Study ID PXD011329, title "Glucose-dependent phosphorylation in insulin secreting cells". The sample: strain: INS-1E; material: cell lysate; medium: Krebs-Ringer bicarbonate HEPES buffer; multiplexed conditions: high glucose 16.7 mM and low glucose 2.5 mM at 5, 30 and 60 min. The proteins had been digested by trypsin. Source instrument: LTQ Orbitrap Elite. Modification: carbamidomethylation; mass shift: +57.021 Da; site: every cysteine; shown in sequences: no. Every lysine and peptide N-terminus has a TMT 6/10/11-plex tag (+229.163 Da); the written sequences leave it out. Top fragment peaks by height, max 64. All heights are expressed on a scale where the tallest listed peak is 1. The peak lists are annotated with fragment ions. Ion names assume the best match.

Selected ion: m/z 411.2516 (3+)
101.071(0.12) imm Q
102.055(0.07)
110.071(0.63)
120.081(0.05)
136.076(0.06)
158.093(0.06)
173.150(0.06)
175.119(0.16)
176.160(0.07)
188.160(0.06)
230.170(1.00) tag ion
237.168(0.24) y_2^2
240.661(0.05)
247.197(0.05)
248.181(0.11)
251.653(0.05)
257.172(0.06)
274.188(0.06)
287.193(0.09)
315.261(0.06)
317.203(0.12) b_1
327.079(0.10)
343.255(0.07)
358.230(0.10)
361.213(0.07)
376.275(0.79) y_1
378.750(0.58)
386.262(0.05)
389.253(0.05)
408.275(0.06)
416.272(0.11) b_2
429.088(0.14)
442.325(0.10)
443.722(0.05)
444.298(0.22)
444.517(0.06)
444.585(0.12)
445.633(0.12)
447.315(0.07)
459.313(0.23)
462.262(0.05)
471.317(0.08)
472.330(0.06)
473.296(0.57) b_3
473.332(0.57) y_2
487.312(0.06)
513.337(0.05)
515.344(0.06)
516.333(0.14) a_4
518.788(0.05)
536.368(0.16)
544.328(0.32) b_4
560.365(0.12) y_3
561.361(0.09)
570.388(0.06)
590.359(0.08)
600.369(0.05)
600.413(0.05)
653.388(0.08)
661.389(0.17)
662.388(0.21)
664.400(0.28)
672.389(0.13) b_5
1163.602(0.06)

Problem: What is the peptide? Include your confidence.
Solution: SVGAQSPK 99%

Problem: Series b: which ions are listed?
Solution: b1, b2, b3, b4 and b5.